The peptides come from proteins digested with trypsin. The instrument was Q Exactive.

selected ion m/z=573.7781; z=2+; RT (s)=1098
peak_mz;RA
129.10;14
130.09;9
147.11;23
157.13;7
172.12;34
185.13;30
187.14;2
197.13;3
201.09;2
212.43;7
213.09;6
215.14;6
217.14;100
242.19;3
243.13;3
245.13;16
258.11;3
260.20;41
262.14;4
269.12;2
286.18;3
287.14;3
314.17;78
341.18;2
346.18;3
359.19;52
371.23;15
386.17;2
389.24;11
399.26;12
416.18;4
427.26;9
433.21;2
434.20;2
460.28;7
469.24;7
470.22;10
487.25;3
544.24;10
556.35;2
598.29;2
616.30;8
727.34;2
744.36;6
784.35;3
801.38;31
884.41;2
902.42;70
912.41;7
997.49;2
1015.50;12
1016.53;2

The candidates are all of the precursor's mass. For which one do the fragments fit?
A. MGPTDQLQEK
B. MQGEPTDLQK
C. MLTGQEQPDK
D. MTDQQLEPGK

Option C, MLTGQEQPDK.

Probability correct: 99%
Assignments: 217.14 -> a2; 902.42 -> y8; 359.19 -> y3; 801.38 -> y7; 147.11 -> y1; 245.13 -> b2; 129.10 -> y1-H2O; 1015.50 -> y9; 470.22 -> y4-NH3; 130.09 -> y1-NH3; 616.30 -> y5; 469.24 -> y4-H2O; 215.14 -> int LT; 213.09 -> int PD; 744.36 -> y6; 416.18 -> int TGQE; 262.14 -> y2; 487.25 -> y4; 197.13 -> int LT-H2O; 784.35 -> y7-NH3; 346.18 -> b3; 287.14 -> int TGQ; 258.11 -> int QE; 884.41 -> y8-H2O; 598.29 -> y5-H2O; 997.49 -> y9-H2O; 341.18 -> y3-H2O; 187.14 -> int LT-CO; 269.12 -> int TGQ-H2O